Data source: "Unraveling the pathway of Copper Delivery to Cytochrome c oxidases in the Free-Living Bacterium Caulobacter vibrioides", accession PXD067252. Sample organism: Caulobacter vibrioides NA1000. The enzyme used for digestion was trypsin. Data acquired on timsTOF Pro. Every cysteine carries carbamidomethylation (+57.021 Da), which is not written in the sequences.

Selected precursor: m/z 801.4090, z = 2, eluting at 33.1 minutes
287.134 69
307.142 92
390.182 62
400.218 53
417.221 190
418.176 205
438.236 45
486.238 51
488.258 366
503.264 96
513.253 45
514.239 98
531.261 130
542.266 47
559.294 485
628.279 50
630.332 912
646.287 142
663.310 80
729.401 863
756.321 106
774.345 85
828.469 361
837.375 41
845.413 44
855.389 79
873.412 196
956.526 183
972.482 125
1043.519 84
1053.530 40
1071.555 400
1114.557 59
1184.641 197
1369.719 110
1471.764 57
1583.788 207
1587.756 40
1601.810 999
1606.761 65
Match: MTGQLDQVVAAANQR 0.99
PTMs: none
Elemental formula: C65H112N22O23S
Calculated mass: 1600.7991 Da
Precursor mass error: +2.7 ppm
Share of listed intensity explained: 87%
Bonds covered: 10 of 14
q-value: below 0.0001
From protein: Chemoreceptor McpA (mcpA, Q00986)
Organism: Caulobacter vibrioides
Observed mass: 1600.803 Da
Order not shown by the fragments: M1-T2, G3-Q4, N13-R15
Assigned peaks: 417.221 [y3] | 488.258 [y4] | 559.294 [y5] | 630.332 [y6] | 729.401 [y7] | 828.469 [y8] | 956.526 [y9] | 1071.555 [y10] | 1184.641 [y11] | 1369.719 [y13] | 418.176 [b4] | 531.261 [b5] | 646.287 [b6] | 774.345 [b7] | 873.412 [b8] | 972.482 [b9] | 1043.519 [b10] | 1114.557 [b11] | 542.266 [y5-NH3] | 513.253 [b5-H2O] | 628.279 [b6-H2O] | 390.182 [a4] | 503.264 [a5] | 845.413 [a8] | 1601.810 [precursor] | 287.134 [internal TGQ] | 400.218 [internal TGQL]